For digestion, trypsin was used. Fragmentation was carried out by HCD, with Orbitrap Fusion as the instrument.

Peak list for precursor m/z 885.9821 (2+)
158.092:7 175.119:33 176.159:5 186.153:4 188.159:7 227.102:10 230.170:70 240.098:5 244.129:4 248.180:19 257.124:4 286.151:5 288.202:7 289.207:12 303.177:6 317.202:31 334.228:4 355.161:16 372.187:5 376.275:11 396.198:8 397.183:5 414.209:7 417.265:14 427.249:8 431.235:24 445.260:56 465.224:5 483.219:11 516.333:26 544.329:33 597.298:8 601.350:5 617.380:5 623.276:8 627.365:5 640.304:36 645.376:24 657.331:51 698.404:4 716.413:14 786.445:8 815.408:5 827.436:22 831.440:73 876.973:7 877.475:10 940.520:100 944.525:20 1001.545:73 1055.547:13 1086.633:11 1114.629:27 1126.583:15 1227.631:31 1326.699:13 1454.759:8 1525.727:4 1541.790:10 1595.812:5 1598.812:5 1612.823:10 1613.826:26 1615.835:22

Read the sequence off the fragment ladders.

The precursor ion at m/z 885.9821 carries charge 2+, so its neutral mass is 1769.950 Da.

From the C-terminus, the y series, with water plus one proton (19.018) as its origin:
y1 175.119: +156.101 = R
y2 303.177: +128.058 = Q
y3 431.235: +128.058 = Q
y5 657.331: +226.096 = tentatively E + P, order unknown
y7 827.436: +170.105 = tentatively A + V, or G + L/I, order unknown
y8 940.520: +113.084 = L/I
y9 1055.547: +115.027 = D
y10 1126.583: +71.036 = A
y11 1227.631: +101.048 = T
y12 1326.699: +99.068 = V
y13 1454.759: +128.060 = Q
Final y -> MH+: 316.20 = S with the terminal +229.16

The b ions, taken from the N-terminus, build up from a proton (1.007):
b1 317.202: +316.195 = S with the terminal +229.16
b2 445.260: +128.058 = Q
b3 544.329: +99.069 = V
b4 645.376: +101.047 = T
b5 716.413: +71.037 = A
b6 831.440: +115.027 = D
b7 944.525: +113.085 = L/I
b8 1001.545: +57.020 = G
b9 1114.629: +113.084 = L/I

So far the sequence reads [TMT6plex]-SQVTADLGL[gap 226.096]QQR, with masses in place of the unread parts. L = Leu or Ile.

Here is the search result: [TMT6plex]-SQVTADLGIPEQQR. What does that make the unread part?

226.096 Da is PE, whose residues add up to 226.095.
Whole peptide: calculated 1769.947 Da, measured 1769.950.

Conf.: secure
Ion assignments: {"y1-NH3": 158.092, "y1": 175.119, "PE internal": 227.102, "whole tag": 230.170, "QQ internal": 257.124, "y2-NH3": 286.151, "a1": 289.207, "y2": 303.177, "b1": 317.202, "PEQ internal": 355.161, "y3-NH3": 414.209, "a2": 417.265, "b2-H2O": 427.249, "y3": 431.235, "b2": 445.260, "PEQQ internal": 483.219, "a3": 516.333, "b3": 544.329, "a4": 617.380, "b4-H2O": 627.365, "y5-NH3": 640.304, "b4": 645.376, "y5": 657.331, "b5-H2O": 698.404, "b5": 716.413, "y7": 827.436, "b6": 831.440, "parent-H2O^2": 876.973, "parent-NH3^2": 877.475, "y8": 940.520, "b7": 944.525, "b8": 1001.545, "y9": 1055.547, "a9": 1086.633, "b9": 1114.629, "y10": 1126.583, "y11": 1227.631, "y12": 1326.699, "y13": 1454.759}